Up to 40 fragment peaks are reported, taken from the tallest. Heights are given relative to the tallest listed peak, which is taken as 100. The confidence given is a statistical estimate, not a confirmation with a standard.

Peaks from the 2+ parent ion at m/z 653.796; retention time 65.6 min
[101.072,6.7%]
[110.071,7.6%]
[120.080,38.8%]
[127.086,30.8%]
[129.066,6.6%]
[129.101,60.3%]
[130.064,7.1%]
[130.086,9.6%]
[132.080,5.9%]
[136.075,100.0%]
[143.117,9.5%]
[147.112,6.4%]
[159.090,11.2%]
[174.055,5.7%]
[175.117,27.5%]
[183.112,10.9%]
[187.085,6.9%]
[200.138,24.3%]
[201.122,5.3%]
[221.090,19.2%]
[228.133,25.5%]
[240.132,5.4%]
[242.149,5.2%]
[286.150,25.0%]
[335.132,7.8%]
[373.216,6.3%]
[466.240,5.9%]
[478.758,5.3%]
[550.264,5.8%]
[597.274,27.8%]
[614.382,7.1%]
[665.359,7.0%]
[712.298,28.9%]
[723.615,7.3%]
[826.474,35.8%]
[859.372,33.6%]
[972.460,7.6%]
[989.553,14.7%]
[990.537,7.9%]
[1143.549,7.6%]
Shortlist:
  YGNLFDMYQR 99%
PTMs: none
Backbone bonds with an ion: 7 of 9
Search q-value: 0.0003
Neutral mass: 1305.577 Da
Order taken from the database: Y1-G2, Y8-Q9
Fragment ions:
101.072  Imm-Q
120.080  Imm-F
136.075  Imm-Y
175.117  y1
200.138  int NL-CO
221.090  b2
228.133  int NL
286.150  y2-NH3
335.132  b3
466.240  y3
597.274  y4
712.298  y5
859.372  y6
972.460  y7

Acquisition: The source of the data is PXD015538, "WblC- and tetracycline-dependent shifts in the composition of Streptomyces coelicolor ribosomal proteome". Taxonomy: Streptomyces coelicolor A3(2). Recorded for this sample: strain: A3(2); material: 70S ribosome fraction; genotype: wild type; treatment: untreated. The digest was prepared with trypsin. Spectra were recorded on Q Exactive using HCD fragmentation.